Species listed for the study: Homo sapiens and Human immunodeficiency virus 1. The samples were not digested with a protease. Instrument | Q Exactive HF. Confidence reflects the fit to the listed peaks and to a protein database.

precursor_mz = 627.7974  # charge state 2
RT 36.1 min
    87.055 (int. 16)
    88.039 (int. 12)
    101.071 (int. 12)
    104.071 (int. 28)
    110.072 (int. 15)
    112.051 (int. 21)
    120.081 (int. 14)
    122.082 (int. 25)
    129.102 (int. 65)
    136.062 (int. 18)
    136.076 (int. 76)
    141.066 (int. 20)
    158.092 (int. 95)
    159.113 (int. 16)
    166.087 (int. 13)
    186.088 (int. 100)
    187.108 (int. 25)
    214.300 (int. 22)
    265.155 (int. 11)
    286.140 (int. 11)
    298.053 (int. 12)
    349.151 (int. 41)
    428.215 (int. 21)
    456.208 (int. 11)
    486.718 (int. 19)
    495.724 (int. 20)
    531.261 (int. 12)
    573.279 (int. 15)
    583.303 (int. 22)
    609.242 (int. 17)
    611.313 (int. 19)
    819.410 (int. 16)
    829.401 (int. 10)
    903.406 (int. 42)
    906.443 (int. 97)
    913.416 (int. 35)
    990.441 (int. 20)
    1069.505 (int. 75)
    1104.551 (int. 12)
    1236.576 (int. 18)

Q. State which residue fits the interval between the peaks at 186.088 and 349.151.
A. With a residue mass of 163.063, tyrosine (Y) matches the gap of 163.063.

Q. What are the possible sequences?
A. {"NAYSSRSHSVF": "99%"}

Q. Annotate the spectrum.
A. 87.055 (a1); 110.072 (imm H); 120.081 (imm F); 136.076 (imm Y); 158.092 (a2); 159.113 (int. SV-CO); 166.087 (y1); 186.088 (b2); 187.108 (int. SV); 265.155 (y2); 349.151 (b3); 486.718 (b9-H2O 2+); 495.724 (b9 2+); 819.410 (y7); 903.406 (b8); 906.443 (y8); 990.441 (b9); 1069.505 (y9)

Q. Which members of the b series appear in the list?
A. b2, b3, b8 and b9.

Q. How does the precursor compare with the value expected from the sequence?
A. Calculated m/z 627.7967 implies an error of +1.1 ppm.

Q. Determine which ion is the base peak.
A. The peak at m/z 186.088 belongs to b2, i.e. the first 2 residues (NA), charge 1+.